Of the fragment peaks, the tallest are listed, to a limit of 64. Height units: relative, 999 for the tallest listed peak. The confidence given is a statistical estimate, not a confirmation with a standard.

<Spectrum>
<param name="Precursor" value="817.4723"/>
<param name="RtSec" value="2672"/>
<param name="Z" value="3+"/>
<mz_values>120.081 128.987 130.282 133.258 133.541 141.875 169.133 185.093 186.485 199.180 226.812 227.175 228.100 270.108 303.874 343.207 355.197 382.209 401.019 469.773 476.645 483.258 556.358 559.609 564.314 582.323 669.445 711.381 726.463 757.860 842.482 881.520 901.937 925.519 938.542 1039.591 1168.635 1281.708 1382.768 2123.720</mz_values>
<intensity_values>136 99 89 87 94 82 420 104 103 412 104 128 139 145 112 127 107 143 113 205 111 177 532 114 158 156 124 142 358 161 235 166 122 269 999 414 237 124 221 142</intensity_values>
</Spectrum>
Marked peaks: y4 556.36 | y5 +I 669.45 | y6 +G 726.46 | y8 +PD 938.54 | y8^2+ 469.77 | y9 +T 1039.59 | y10 +E 1168.64 | y11 +I 1281.71 | y12 +T 1382.77 | b2 +LL 227.18 | y2-NH3 343.21 | a2 199.18 | int(PDG) 270.11 | int(PVGQ) 382.21 | int(PVGQT) 483.26 | int(PVGQTV) 582.32 | immonium F 120.08
Likeliest peptide: LLPVGQTVFITIETPDGIPVK(cam)R
Confidence in the match: tentative, 40%

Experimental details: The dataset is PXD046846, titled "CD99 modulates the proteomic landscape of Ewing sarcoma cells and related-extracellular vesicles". Origin (species): Homo sapiens. Sample conditions: strain: TC-71; material: extracellular vesicles from cell culture medium; health: Ewing sarcoma; medium: IMDM with 10% vesicle-depleted fetal bovine serum; time: 24 h conditioning; extract: RIPA lysate, tryptic digest. Protease for the digest: trypsin. The spectra were recorded on Q Exactive.